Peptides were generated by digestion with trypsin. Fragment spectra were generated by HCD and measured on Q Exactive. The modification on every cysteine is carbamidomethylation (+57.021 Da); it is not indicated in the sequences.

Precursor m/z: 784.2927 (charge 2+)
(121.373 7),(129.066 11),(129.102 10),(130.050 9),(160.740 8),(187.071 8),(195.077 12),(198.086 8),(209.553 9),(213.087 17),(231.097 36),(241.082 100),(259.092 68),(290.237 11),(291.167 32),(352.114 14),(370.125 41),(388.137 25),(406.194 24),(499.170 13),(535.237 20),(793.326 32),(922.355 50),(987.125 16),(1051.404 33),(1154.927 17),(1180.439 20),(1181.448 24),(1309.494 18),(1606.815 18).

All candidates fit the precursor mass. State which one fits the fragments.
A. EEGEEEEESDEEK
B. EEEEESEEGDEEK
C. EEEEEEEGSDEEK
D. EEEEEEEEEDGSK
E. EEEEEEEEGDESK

EEEEEEEEEDGSK, option D. The number of matched b and y ions is 2 for A, 6 for B, 7 for C, 10 for D and 8 for E.

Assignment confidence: confident, 99%
Fragment ions:
b(2)-H2O	241.082
b(2)	259.092
y(8)	922.355
b(3)-H2O	370.125
a(2)	231.097
y(9)	1051.404
y(3)	291.167
y(7)	793.326
b(3)	388.137
y(4)	406.194
y(10) iso1	1181.448
y(10)	1180.439
y(5)	535.237
y(11)	1309.494
b(4)-H2O	499.170
y(1)-H2O	129.102